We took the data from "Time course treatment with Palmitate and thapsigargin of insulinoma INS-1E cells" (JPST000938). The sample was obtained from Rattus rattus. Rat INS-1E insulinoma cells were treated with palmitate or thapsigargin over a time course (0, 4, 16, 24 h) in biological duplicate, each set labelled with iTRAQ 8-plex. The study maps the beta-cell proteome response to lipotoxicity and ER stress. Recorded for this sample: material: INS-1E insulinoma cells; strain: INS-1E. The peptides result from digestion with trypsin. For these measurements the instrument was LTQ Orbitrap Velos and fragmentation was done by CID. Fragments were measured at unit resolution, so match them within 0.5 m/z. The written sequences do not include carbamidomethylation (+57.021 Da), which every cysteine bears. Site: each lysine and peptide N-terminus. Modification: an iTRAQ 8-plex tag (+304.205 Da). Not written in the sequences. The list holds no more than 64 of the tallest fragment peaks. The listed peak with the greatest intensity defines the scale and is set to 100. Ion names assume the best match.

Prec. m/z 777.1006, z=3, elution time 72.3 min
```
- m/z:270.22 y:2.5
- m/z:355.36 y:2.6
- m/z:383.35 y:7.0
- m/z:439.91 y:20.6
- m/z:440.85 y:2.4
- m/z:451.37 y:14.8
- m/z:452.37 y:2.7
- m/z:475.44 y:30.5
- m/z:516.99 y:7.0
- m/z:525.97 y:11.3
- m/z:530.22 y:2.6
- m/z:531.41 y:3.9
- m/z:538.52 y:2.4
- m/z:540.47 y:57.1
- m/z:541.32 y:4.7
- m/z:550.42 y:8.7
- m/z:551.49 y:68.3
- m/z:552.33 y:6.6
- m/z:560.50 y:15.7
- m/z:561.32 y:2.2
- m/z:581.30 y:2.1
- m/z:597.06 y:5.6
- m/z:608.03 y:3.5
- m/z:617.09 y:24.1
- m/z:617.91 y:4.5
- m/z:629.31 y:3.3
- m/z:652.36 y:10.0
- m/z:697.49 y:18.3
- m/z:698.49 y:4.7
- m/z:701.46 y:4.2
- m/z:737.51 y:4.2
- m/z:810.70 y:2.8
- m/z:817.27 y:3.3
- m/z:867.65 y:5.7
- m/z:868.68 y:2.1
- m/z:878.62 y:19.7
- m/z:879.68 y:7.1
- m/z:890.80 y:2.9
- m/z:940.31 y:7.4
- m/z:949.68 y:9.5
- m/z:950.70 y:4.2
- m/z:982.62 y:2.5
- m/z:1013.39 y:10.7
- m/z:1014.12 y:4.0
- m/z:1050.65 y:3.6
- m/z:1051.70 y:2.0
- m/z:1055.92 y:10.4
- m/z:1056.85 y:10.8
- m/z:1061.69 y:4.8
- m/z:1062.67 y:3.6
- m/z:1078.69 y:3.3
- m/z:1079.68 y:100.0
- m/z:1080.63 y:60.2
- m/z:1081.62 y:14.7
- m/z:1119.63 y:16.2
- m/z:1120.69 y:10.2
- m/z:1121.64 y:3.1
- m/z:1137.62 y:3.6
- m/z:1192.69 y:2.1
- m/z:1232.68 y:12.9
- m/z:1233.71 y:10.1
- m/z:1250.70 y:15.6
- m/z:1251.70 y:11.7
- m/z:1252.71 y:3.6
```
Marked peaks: 451.37 y1 +K | 550.42 y2 +V | 697.49 y3 +M[+15.9949] | 810.70 y4 +I | 867.65 y5 +G | 982.62 y6 +D | 1079.68 y7 +P | 540.47 y7 2+ | 1192.69 y8 +L | 597.06 y8 2+ | 581.30 b2 +EM[+15.9949] | 652.36 b3 +A | 878.62 b5 +LL | 439.91 b5 2+ | 949.68 b6 +A | 475.44 b6 2+ | 1050.65 b7 +T | 525.97 b7 2+ | 1137.62 b8 +S | 1250.70 b9 +L | 1061.69 y7-H2O | 1119.63 b8-H2O | 560.50 b8-H2O 2+ | 1232.68 b9-H2O | 617.09 b9-H2O 2+ | 737.51 a4 | 452.37 y1 iso1 | 698.49 y3 iso1 | 868.68 y5 iso1 | 879.68 b5 iso1 | 950.70 b6 iso1 | 1051.70 b7 iso1 | 1080.63 y7 iso1 | 1120.69 b8-H2O iso1 | 1233.71 b9-H2O iso1 | 1251.70 b9 iso1
Match: EM[+15.9949]ALLATSLPDGIM[+15.9949]VK, near certain, 99%
Modifications: oxidation on M2 and oxidation on M14
Formula: C88[13C]14H177N23[15N]2O31S2
Calculated mass: 2328.2894 Da
Precursor error: -4.1 ppm
Explained intensity: 72%
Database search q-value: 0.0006
Measured neutral mass: 2328.280 Da
Stretches of unproven order: E1-M2